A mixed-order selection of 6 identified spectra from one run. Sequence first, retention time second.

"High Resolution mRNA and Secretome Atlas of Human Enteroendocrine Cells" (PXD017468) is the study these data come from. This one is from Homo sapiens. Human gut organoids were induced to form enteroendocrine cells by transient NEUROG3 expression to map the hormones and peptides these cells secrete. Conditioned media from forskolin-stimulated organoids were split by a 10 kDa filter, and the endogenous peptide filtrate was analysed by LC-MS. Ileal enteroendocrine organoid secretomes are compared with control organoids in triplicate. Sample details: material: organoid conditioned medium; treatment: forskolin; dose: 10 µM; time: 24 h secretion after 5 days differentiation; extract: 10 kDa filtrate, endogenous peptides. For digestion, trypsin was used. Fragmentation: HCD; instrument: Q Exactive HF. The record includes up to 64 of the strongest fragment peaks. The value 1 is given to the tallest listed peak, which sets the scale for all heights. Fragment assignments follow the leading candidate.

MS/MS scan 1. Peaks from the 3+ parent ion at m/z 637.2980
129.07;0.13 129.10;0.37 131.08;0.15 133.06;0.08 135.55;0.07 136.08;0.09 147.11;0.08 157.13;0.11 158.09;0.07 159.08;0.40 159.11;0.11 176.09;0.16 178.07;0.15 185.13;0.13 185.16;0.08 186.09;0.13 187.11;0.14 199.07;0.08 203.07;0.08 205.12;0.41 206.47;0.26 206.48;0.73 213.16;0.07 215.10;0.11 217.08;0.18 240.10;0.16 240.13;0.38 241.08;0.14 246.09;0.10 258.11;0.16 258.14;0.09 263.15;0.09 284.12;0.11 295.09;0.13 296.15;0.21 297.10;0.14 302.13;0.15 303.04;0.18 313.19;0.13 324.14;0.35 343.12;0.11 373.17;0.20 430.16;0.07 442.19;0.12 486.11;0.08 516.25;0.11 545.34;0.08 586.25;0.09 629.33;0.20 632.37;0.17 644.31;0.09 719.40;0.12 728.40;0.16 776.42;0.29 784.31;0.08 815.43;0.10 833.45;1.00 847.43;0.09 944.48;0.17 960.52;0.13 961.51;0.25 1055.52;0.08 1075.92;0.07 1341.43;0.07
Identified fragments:
205.12: y2
545.34: y5
632.37: y6
719.40: y7
776.42: y8
833.45: y9
961.51: y10
159.08: b2
258.14: b3
373.17: b4
187.11: y2-H2O
815.43: y9-H2O
944.48: y10-NH3
240.13: b3-H2O
442.19: b5-H2O
586.25: b7-H2O
131.08: a2
284.12: SVD-H2O internal
302.13: SVD internal
Candidate: ASVDSGSSEEQGGSSRALVS (confidence 99%)
Eluted at 23.4 min

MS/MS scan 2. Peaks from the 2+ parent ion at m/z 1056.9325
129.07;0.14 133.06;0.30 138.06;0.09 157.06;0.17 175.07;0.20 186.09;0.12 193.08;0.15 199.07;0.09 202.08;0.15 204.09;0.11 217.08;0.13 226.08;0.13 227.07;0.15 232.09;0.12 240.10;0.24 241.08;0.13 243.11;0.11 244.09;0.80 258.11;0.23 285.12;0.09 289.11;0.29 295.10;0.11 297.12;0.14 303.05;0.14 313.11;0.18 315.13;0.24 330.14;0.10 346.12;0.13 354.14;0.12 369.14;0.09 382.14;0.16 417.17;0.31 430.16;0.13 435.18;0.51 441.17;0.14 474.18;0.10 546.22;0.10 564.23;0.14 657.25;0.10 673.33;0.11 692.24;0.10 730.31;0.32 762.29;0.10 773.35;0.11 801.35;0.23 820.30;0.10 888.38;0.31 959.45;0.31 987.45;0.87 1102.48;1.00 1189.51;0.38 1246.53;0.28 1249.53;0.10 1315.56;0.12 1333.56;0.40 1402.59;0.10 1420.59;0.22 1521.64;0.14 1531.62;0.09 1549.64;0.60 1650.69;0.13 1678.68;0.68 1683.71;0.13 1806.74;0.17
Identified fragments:
193.08: y2
435.18: y5
564.23: y6
1683.71: y18
244.09: b2
315.13: b3
430.16: b4
730.31: b7
801.35: b8
888.38: b9
987.45: b10
1102.48: b11
1189.51: b12
1246.53: b13
1333.56: b14
1420.59: b15
1549.64: b16
1678.68: b17
1806.74: b18
175.07: y2-H2O
232.09: y3-H2O
289.11: y4-H2O
417.17: y5-H2O
546.22: y6-H2O
762.29: y8-H2O
1521.64: y16-H2O
226.08: b2-H2O
227.07: b2-NH3
297.12: b3-H2O
1315.56: b14-H2O
1402.59: b15-H2O
1531.62: b16-H2O
773.35: a8
959.45: a10
1650.69: a17
186.09: QG internal
199.07: SE-H2O internal
202.08: GGS internal
217.08: SE internal
240.10: EQ-H2O internal
243.11: QGG internal
258.11: EQ internal
330.14: QGGS internal
346.12: SEE internal
474.18: SEEQ internal
Candidate: DQADGSRASVDSGSSEEQGGSS (confidence 99%)
Eluted at 16.2 min

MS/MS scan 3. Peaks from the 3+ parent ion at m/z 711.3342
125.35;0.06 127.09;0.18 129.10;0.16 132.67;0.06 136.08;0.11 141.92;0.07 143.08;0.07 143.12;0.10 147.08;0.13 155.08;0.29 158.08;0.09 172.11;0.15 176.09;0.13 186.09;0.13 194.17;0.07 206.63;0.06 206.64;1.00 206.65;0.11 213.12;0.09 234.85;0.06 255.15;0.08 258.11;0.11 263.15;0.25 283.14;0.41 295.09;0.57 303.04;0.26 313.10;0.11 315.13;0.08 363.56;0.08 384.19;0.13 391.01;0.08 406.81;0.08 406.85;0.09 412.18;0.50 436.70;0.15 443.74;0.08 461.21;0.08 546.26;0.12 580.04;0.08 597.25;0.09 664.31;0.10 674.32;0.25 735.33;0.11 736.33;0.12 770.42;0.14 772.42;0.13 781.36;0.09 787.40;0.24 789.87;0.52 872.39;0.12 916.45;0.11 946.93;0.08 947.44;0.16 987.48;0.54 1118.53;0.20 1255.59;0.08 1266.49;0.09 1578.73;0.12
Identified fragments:
147.08: y1
546.26: y4
674.32: y5
787.40: y6
916.45: y7
987.48: y8
1118.53: y9
1255.59: y10
1578.73: y13
789.87: y13++
946.93: y16++
143.08: b2
258.11: y2-H2O
781.36: y13-NH3++
283.14: PGQ internal
315.13: GQE internal
412.18: PGQE internal
461.21: PPEH internal
947.44: y16++ 13C
Candidate: AAPGQEPPEHMAELQRNEQ (confidence 99%)
Eluted at 26.3 min

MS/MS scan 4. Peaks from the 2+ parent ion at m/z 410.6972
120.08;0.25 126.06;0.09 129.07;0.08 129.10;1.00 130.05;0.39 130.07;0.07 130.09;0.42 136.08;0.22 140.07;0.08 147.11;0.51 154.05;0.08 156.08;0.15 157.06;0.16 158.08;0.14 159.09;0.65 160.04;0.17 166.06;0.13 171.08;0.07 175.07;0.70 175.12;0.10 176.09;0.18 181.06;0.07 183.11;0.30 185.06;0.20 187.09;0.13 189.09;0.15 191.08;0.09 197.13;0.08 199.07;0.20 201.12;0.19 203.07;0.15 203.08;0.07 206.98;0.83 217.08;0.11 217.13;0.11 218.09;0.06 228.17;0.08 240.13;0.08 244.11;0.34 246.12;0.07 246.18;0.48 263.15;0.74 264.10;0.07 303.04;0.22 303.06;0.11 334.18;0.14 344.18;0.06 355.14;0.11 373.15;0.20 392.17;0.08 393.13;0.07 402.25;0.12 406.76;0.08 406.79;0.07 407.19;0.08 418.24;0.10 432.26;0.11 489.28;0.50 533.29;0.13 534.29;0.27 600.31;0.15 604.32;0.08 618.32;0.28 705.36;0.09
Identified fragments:
147.11: y1
246.18: y2
432.26: y3
489.28: y4
618.32: y5
705.36: y6
203.07: b2
129.10: y1-H2O
130.09: y1-NH3
228.17: y2-H2O
600.31: y5-H2O
344.18: y6-H2O++
185.06: b2-H2O
175.07: a2
355.14: EGW-H2O internal
373.15: EGW internal
159.09: W immonium
Candidate: DSEGWVK (confidence 99%)
Eluted at 27.2 min

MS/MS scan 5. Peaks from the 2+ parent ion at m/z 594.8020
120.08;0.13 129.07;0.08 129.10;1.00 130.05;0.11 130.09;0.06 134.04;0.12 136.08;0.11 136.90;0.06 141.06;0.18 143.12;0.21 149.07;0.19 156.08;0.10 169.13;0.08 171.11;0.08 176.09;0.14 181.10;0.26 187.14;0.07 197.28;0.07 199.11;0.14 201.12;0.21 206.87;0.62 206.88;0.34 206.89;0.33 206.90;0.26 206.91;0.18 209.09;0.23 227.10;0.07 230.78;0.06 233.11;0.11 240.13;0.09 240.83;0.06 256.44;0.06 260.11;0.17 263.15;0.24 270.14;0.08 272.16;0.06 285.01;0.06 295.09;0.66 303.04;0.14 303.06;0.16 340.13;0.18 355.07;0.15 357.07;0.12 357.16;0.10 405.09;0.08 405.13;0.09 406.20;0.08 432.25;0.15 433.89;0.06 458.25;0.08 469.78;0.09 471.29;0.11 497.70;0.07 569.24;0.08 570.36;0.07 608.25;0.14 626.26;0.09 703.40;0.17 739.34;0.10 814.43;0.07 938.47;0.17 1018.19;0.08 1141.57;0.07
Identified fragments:
134.04: y1
233.11: y2
432.25: y4
703.40: y7
227.10: b2
814.43: y8-NH3
209.09: b2-H2O
340.13: b3-H2O
569.24: b5-H2O
626.26: b6-H2O
739.34: b7-H2O
938.47: b9-H2O
199.11: a2
Candidate: EPMQTGIKAVD (confidence 99%)
Eluted at 28.8 min

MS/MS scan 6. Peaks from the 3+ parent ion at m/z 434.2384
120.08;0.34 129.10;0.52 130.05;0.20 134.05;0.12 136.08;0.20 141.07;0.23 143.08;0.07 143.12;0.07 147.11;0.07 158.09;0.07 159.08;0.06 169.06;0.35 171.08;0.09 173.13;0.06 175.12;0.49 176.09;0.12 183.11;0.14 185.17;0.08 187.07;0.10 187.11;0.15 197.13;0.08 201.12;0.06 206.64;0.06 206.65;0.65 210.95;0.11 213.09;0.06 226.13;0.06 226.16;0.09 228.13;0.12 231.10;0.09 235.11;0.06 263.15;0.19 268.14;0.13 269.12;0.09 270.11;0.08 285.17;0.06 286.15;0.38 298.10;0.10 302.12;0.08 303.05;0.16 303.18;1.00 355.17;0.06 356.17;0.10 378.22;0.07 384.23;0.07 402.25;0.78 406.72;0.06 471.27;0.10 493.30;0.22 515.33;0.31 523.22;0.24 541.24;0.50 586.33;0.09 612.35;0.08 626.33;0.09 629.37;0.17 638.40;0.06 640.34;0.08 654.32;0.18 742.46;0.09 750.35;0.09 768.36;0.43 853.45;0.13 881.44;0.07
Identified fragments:
175.12: y1
303.18: y2
402.25: y3
515.33: y4
629.37: y5
742.46: y6
493.30: y8++
586.33: y10++
187.07: b2
158.09: y1-NH3
285.17: y2-H2O
286.15: y2-NH3
384.23: y3-H2O
612.35: y5-NH3
169.06: b2-H2O
298.10: b3-H2O
541.24: b5-H2O
654.32: b6-H2O
768.36: b7-H2O
881.44: b8-H2O
159.08: a2
228.13: LN internal
471.27: SRLN internal
Candidate: EGESRLNLVQR (confidence 99%)
Eluted at 26.8 min